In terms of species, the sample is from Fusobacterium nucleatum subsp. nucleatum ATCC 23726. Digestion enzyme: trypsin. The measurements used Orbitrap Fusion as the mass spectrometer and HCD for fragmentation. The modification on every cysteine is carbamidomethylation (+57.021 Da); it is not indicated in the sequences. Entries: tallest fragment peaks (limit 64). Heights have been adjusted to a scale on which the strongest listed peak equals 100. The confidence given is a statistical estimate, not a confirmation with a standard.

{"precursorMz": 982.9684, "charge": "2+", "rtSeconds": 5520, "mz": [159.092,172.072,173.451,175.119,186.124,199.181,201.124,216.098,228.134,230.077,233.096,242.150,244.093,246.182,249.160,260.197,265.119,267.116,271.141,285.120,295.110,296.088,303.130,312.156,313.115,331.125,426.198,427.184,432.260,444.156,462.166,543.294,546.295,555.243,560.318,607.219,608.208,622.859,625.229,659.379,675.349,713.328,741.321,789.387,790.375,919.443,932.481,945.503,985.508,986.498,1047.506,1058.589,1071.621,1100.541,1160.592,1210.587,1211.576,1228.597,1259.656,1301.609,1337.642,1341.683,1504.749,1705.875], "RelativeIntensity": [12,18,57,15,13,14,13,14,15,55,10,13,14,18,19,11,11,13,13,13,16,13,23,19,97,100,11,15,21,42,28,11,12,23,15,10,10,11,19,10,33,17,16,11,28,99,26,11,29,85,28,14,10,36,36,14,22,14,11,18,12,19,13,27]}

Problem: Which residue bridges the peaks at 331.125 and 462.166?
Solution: Observed 131.041, residue mass 131.040, matched to methionine (M).

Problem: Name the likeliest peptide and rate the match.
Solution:
- DNTMYIQNPVDNQWVK (0.90)

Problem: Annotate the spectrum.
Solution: 159.092 = Imm-W; 230.077 = b2; 246.182 = y2; 303.130 = a3; 312.156 = PVD internal; 313.115 = b3-H2O; 331.125 = b3; 426.198 = NPVD internal; 432.260 = y3; 444.156 = b4-H2O; 462.166 = b4; 543.294 = y4-NH3; 560.318 = y4; 607.219 = b5-H2O; 608.208 = b5-NH3; 625.229 = b5; 789.387 = y6; 985.508 = y8; 1210.587 = y10-NH3

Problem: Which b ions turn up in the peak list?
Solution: b2, b3, b4 and b5.

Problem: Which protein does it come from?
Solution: Lipoprotein (HMPREF0397_0888, D5RCF3), residues 101 to 116.

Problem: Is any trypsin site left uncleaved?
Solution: No site was missed.

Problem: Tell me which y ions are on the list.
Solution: y2, y3, y4, y6 and y8.